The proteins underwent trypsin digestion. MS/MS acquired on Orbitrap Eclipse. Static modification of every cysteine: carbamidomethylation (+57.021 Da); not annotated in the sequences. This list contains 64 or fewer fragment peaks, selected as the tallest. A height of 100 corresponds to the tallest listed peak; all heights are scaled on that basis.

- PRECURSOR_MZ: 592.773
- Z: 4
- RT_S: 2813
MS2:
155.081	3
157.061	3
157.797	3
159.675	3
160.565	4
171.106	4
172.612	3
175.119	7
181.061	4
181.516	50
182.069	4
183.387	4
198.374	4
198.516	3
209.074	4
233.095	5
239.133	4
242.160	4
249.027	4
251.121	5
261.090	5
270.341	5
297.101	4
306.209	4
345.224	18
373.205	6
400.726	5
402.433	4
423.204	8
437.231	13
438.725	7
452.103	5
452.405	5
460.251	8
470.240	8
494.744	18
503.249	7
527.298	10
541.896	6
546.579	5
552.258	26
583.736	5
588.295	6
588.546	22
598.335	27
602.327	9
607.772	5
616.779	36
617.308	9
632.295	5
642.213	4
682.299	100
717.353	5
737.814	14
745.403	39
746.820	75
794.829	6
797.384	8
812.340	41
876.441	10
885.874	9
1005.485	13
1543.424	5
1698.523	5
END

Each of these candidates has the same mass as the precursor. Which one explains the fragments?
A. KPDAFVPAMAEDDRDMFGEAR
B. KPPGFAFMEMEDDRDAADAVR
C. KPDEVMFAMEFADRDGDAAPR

Option: B; peptide: KPPGFAFMEMEDDRDAADAVR.

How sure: high
Peak annotations:
y1: 175.12
y3: 345.22
y4: 460.25
y6: 602.33
y7: 717.35
y8++: 437.23
y9++: 494.74
y10++: 552.26
y11++: 616.78
y12++: 682.30
y13++: 746.82
y14++: 812.34
y14+++: 541.90
y15++: 885.87
b5: 527.30
b6: 598.34
b7: 745.40
b7++: 373.21
b8: 876.44
b8++: 438.73
b9: 1005.49
b9++: 503.25
y11-H2O++: 607.77
y13-H2O++: 737.81
internal-PG: 155.08
internal-ME-CO: 233.10
internal-ME: 261.09
internal-GFAF: 423.20
internal-PPGFA: 470.24
internal-PPGFAF: 617.31